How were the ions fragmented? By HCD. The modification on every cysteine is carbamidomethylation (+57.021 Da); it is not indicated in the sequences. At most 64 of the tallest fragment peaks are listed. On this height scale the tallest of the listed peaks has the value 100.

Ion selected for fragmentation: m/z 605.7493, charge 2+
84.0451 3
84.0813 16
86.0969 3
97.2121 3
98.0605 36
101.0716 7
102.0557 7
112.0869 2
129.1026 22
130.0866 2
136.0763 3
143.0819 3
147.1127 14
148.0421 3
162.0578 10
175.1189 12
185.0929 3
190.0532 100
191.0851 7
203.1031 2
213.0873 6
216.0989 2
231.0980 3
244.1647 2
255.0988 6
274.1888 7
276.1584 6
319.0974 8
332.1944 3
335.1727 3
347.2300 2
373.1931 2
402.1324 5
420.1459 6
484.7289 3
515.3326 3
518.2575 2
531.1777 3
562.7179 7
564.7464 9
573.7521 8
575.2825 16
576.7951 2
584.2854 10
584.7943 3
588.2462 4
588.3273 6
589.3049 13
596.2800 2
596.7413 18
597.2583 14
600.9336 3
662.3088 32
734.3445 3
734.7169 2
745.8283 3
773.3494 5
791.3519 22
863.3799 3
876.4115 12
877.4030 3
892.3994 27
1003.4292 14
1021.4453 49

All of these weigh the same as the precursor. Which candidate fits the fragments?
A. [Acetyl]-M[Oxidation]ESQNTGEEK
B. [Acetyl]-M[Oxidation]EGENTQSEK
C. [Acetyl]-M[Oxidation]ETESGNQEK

The answer is C, [Acetyl]-M[Oxidation]ETESGNQEK. b and y ions matched: 6 for A, 6 for B and 11 for C.

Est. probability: 99%
Explained peaks: 147.1127 -> y1, 276.1584 -> y2, 518.2575 -> y4, 575.2825 -> y5, 662.3088 -> y6, 791.3519 -> y7, 892.3994 -> y8, 1021.4453 -> y9, 190.0532 -> b1, 319.0974 -> b2, 420.1459 -> b3, 129.1026 -> y1-H2O, 130.0866 -> y1-NH3, 773.3494 -> y7-H2O, 1003.4292 -> y9-H2O, 255.0988 -> b2-CH4SO, 402.1324 -> b3-H2O, 531.1777 -> b4-H2O, 162.0578 -> a1, 573.7521 -> precursor-CH4SO++, 596.7413 -> precursor-H2O++, 203.1031 -> int. ET-CO, 213.0873 -> int. ET-H2O, 231.0980 -> int. ET, 84.0451 -> E-H2O immonium, 84.0813 -> K-NH3 immonium, 101.0716 -> Q immonium, 102.0557 -> E immonium